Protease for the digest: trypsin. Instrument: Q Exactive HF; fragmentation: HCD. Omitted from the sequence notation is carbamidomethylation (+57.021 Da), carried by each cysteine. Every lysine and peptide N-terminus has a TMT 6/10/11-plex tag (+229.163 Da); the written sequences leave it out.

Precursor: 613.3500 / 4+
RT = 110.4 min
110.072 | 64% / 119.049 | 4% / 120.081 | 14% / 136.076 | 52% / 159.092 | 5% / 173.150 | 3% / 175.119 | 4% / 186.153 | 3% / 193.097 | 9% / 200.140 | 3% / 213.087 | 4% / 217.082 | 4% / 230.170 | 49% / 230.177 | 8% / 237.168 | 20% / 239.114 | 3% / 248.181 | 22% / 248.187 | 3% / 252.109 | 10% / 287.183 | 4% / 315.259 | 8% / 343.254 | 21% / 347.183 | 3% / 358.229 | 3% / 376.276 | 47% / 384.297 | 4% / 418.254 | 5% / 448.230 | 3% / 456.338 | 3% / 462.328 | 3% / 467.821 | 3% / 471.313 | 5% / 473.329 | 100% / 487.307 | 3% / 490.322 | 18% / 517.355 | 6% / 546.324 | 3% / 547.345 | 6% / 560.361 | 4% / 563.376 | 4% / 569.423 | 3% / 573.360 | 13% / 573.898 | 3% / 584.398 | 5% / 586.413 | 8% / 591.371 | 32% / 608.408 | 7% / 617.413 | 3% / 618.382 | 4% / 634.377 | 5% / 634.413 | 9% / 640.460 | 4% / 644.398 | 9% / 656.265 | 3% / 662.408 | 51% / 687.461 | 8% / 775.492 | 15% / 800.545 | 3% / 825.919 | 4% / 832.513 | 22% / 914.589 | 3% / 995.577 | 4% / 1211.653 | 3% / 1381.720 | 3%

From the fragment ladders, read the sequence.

Precursor record: m/z 613.3500 | charge 4+ | neutral mass 2449.371 Da.

y series from the C-terminal end, starting value H2O + H+ (19.018):
y1 376.276: +357.258 = K(+229.16)
y2 473.329: +97.053 = P
y3 586.413: +113.084 = L/I
y4 687.461: +101.048 = T
y5 800.545: +113.084 = L/I
y6 914.589: +114.044 = N
From: last y ion; to: whole peptide (MH+); difference: 1535.79 = an open gap

b ions: N-terminus first, starting mass one proton (1.007):
b1 343.254: +342.247 = L/I with the terminal +229.16
b2 490.322: +147.068 = F
b3 591.371: +101.049 = T
b4 662.408: +71.037 = A
b5 775.492: +113.084 = L/I
b6 832.513: +57.021 = G
b7 995.577: +163.064 = Y
b9 1211.653: +216.076 = a gap consistent with D + T, or E + S

The complement of y 914.589 lies 325.14 from b 1211.653: an open gap

These steps get as far as LFTALGY[216.076 Da][325.14 Da]NLTLPK, leaving the gaps open. Any L could be I.

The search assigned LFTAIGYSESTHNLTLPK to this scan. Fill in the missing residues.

The gap of 216.076 is SE, calculated 216.075.
The gap of 325.14 is STH, calculated 325.139.
The whole peptide comes to 2449.362 Da, against 2449.371 measured.

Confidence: near certain, 99%
Peak assignments: {"immonium H": 110.072, "immonium F": 120.081, "immonium Y": 136.076, "internal-SE": 217.082, "tag ion": 230.170, "y2 2+": 237.168, "internal-TH": 239.114, "internal-HN": 252.109, "a1": 315.259, "b1": 343.254, "y1": 376.276, "a2": 462.328, "y2": 473.329, "b2": 490.322, "a3": 563.376, "b3-H2O": 573.360, "y3": 586.413, "b3": 591.371, "a4": 634.413, "b4-H2O": 644.398, "b4": 662.408, "y4": 687.461, "b5": 775.492, "y5": 800.545, "b13 2+": 825.919, "b6": 832.513, "y6": 914.589, "b7": 995.577, "b9": 1211.653, "b11-H2O": 1381.720}